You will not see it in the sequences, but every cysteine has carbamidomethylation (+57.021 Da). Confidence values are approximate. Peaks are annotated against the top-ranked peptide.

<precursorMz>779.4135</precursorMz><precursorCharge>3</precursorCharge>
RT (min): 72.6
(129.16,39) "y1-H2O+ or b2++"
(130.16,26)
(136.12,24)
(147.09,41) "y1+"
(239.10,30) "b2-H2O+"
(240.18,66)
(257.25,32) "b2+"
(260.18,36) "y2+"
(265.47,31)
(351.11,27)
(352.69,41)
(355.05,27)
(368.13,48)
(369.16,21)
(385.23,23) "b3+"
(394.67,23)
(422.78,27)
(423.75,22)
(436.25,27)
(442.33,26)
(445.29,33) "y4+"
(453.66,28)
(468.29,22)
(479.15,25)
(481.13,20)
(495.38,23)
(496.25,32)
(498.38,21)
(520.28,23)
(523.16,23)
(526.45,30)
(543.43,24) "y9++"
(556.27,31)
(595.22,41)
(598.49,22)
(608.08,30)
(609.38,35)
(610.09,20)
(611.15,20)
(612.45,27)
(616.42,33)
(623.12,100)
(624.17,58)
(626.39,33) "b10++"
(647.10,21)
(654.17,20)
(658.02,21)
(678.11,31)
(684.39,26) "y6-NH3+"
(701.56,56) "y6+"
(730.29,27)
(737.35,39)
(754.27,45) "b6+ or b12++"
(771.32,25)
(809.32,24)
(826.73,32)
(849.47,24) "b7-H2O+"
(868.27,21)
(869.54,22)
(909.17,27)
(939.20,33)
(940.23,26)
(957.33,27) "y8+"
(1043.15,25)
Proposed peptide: QQQQQLLQQQQQQQQNALK (almost certain, 99%)
Modifications: none | Chemical formula: C96H162N34O34 | Theoretical neutral mass: 2335.1993 Da | Precursor error: +8.3 ppm | Share of listed intensity explained: 24% | Cleavages seen: 8 of 18 | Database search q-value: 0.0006 | From protein: Enhancer of polycomb-like protein 1 (EPL1, P43572) | Protein positions: 447-465 | Precursor neutral mass: 2335.219 Da | Order taken from the database: Q4-Q10, N16-A17

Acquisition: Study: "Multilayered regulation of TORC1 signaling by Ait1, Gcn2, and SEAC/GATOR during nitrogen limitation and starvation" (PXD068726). The sample was obtained from Saccharomyces cerevisiae. Proteins were digested with trypsin. The instrument used was Orbitrap Fusion Lumos. Fragment masses are of low resolution, good to about 0.5 m/z.